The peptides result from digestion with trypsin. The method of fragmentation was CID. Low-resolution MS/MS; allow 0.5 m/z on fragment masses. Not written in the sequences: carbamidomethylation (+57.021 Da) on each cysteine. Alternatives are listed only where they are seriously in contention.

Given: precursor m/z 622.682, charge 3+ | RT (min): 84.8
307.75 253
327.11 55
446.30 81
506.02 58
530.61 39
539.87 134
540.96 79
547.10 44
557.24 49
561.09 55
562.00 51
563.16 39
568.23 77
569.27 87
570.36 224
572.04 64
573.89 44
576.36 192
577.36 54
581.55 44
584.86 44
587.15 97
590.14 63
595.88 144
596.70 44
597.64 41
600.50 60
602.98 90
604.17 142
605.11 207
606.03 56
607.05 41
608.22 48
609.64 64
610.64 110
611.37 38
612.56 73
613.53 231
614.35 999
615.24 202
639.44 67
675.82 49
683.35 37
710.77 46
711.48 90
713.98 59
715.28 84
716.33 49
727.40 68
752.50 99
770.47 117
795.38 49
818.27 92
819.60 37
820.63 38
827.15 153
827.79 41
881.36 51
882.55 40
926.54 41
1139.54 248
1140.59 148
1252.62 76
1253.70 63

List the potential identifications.
- NVLLQALEEELPAGTIR (99%)

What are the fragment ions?
y4 446.30, y6 614.35, y6++ 307.75, y7 727.40, y13++ 713.98, y14++ 770.47, y15++ 827.15, b3 327.11, b6 639.44, b7 752.50, b10 1139.54, b10++ 570.36, b11 1252.62, a6 611.37, y6 isotope 615.24, b10 isotope 1140.59, b11 isotope 1253.70

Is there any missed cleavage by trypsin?
No missed cleavages.

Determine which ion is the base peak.
The signal at m/z 614.35 corresponds to y6, namely the last 6 residues (PAGTIR), charge 1+.